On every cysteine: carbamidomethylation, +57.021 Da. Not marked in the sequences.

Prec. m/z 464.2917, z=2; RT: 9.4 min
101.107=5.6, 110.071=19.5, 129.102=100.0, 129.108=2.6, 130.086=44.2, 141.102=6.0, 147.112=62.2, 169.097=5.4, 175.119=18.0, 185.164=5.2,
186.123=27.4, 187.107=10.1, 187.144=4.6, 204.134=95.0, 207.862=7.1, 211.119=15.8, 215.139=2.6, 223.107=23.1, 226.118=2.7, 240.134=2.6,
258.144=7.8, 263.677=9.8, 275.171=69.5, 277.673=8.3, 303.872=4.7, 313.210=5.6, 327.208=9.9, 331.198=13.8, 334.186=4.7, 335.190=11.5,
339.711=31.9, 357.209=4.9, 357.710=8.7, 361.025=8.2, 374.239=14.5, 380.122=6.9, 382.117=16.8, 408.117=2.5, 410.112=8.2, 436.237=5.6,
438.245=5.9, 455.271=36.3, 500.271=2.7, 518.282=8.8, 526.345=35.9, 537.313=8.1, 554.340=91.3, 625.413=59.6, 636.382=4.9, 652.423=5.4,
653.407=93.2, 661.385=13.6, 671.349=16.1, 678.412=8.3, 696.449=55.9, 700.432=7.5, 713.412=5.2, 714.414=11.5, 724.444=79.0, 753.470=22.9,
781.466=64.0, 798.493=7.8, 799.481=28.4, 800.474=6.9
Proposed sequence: ARVQVVAGK (confidence 0.99)
Mods: none
Calculated monoisotopic mass: 926.5661 Da
Error: +2.9 ppm
Share of listed intensity explained: 74%
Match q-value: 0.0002
From protein: Kininogen-1 (KNG1, P01042)
Species: Homo sapiens
Precursor neutral mass: 926.569 Da
Peak annotations: y1-H2O 129.102, y2 204.134, b6 653.407, b5 554.340, b7 724.444, y3 275.171, b8 781.466, y1 147.112, a6 625.413, a7 696.449, y1-NH3 130.086, b4 455.271, a5 526.345, y2-H2O 186.123, a8 753.470, b2-NH3 211.119, y4 374.239, y2-NH3 187.107, b5++ 277.673, b5-NH3 537.313, y3-NH3 258.144, y7 700.432, b4-NH3 438.245, K immonium 101.107, y4-NH3 357.209, b6-NH3 636.382

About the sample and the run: Organism(s): Homo sapiens. Sample details: material: right atrium biopsy; clinical group: mitral valve regurgitation; fraction: 9. Proteins were cut into peptides with trypsin. Fragment spectra were generated by HCD and measured on Q Exactive.